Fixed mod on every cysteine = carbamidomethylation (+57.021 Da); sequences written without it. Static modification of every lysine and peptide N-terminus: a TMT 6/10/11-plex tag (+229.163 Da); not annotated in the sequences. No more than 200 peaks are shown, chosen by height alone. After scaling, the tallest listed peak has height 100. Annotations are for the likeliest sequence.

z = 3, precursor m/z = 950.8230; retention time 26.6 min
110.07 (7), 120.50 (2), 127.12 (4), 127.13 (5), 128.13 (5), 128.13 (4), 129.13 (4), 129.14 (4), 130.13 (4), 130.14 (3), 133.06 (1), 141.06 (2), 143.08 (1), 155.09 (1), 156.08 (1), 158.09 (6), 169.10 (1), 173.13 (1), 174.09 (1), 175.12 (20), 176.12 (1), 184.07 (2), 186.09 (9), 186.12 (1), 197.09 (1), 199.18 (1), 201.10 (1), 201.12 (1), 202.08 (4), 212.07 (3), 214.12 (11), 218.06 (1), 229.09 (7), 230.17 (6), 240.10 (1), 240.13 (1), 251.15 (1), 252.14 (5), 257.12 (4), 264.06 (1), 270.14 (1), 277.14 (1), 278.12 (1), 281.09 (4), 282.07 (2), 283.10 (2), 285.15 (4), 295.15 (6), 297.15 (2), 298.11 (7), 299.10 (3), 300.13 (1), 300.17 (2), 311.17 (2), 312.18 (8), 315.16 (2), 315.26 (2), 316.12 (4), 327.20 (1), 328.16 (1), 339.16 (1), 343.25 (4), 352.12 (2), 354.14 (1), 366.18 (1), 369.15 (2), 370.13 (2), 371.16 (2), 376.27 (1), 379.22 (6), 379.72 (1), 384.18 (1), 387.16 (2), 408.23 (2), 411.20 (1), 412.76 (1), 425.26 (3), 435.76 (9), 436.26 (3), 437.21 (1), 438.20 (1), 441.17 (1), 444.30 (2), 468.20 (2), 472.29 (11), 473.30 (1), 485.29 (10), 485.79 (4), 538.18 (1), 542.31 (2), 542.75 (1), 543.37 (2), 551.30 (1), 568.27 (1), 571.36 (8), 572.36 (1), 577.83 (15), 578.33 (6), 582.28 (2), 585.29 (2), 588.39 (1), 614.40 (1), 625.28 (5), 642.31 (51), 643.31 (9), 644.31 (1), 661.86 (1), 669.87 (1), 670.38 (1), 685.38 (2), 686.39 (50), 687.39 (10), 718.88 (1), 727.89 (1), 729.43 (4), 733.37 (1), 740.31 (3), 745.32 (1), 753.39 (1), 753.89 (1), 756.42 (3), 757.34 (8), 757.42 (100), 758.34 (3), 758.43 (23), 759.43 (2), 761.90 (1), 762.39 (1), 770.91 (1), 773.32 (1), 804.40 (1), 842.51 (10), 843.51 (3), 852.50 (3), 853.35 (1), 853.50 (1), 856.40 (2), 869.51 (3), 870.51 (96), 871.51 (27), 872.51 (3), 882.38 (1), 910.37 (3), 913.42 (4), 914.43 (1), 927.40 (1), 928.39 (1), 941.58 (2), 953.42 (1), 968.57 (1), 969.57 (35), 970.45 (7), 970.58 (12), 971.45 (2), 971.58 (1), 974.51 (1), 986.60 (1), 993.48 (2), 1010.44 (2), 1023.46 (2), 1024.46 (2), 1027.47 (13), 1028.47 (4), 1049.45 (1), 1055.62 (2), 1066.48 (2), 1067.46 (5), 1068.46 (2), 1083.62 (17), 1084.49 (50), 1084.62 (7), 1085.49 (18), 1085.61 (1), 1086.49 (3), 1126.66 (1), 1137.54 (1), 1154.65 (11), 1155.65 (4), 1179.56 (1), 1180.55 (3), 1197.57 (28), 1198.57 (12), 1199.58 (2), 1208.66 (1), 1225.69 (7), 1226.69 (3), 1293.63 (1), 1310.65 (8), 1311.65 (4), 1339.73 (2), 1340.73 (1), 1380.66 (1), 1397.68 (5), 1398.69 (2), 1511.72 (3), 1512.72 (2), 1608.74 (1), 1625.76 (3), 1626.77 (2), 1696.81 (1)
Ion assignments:
175.12	y1 +R
312.18	y2 +H
425.26	y3 +I
585.29	y4 +C
642.31	y5 +G
757.34	y6 +D
856.40	y7 +V
913.42	y8 +G
970.45	y9 +G
1027.47	y10 +G
1084.49	y11 +G
542.75	y11^2
1197.57	y12 +L
1310.65	y13 +L
1397.68	y14 +S
1511.72	y15 +N
1625.76	y16 +N
1696.81	y17 +A
343.25	b1 +L
472.29	b2 +E
571.36	b3 +V
686.39	b4 +D
757.42	b5 +A
870.51	b6 +I
969.57	b7 +V
1083.62	b8 +N
1154.65	b9 +A
1225.69	b10 +A
1339.73	b11 +N
158.09	y1-NH3
295.15	y2-NH3
408.23	y3-NH3
568.27	y4-NH3
625.28	y5-NH3
740.31	y6-NH3
953.42	y9-NH3
1010.44	y10-NH3
1066.48	y11-H2O
1067.46	y11-NH3
1179.56	y12-H2O
1180.55	y12-NH3
1293.63	y13-NH3
1380.66	y14-NH3
1608.74	y16-NH3
852.50	b6-H2O
1208.66	b10-NH3
315.26	a1
444.30	a2
543.37	a3
729.43	a5
842.51	a6
941.58	a7
1055.62	a8
1126.66	a9
143.08	internal-AA
173.13	internal-SL-CO
174.09	internal-NS-CO
184.07	internal-NS-H2O
186.09	internal-NA
186.12	internal-VN-CO
201.10	internal-NN-CO
201.12	internal-SL
202.08	internal-NS
214.12	internal-VN
218.06	internal-GC
229.09	internal-NN
251.15	internal-IH
257.12	internal-NAA
285.15	internal-VNA
297.15	internal-NSL-H2O
298.11	internal-NNS-H2O
300.13	internal-ANN
315.16	internal-NSL
316.12	internal-NNS
327.20	internal-IVN
371.16	internal-NAAN
387.16	internal-ANNS
110.07	imm H
230.17	cleaved tag
127.12	reporter
127.13	reporter
128.13	reporter
128.13	reporter
129.13	reporter
129.14	reporter
130.13	reporter
130.14	reporter
176.12	y1 M+1
473.30	b2 M+1
572.36	b3 M+1
643.31	y5 M+1
644.31	y5 M+2
687.39	b4 M+1
758.34	y6 M+1
758.43	b5 M+1
759.43	b5 M+2
843.51	a6 M+1
853.50	b6-H2O M+1
871.51	b6 M+1
872.51	b6 M+2
914.43	y8 M+1
970.58	b7 M+1
971.45	y9 M+1
971.58	b7 M+2
1028.47	y10 M+1
1068.46	y11-NH3 M+1
1084.62	b8 M+1
1085.49	y11 M+1
1085.61	b8 M+2
1086.49	y11 M+2
1155.65	b9 M+1
1198.57	y12 M+1
1199.58	y12 M+2
1226.69	b10 M+1
1311.65	y13 M+1
1340.73	b11 M+1
1398.69	y14 M+1
1512.72	y15 M+1
1626.77	y16 M+1
Top candidate: LEVDAIVNAANNSLLGGGGVDGCIHR
Match confidence: near certain
Mods: only the fixed ones | Chemical formula: C117[13C]4H201N36[15N]O40S | Error: -6.5 ppm | Share of listed intensity explained: 85% | Backbone bonds with an ion: 25 of 25 | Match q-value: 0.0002 | Neutral mass: 2849.447 Da

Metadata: The protein sample was treated with trypsin for digestion. Fragmentation used: HCD.